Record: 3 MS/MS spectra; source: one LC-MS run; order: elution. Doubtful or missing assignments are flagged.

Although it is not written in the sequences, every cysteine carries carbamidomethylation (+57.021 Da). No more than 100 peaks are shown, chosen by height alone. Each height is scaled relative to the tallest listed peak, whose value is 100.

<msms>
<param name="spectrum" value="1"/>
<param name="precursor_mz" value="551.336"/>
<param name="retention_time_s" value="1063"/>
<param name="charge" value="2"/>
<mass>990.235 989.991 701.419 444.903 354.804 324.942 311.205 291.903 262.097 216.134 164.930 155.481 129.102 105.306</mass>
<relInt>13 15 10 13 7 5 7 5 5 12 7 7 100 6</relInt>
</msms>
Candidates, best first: not identified

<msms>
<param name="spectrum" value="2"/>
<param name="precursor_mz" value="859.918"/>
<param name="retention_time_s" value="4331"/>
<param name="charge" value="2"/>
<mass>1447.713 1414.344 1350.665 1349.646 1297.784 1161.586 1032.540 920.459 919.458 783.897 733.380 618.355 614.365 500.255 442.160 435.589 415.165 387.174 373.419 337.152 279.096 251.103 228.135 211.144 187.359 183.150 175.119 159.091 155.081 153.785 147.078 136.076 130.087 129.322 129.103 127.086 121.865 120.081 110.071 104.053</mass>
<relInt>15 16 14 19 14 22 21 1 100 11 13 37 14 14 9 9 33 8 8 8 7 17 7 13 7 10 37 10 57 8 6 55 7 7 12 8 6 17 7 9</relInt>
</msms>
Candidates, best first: no reliable match

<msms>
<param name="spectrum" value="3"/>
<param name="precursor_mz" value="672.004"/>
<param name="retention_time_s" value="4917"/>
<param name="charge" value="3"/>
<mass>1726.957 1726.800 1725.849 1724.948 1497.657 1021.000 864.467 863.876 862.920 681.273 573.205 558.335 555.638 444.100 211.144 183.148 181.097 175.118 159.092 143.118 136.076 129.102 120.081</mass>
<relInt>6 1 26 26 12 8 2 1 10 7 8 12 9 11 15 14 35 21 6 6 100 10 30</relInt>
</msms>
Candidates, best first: unassigned

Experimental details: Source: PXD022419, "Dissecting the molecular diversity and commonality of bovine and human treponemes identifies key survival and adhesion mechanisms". Recorded for this sample: material: cell pellet. The proteins had been digested by trypsin. The mass spectrometer used for acquisition was Q Exactive.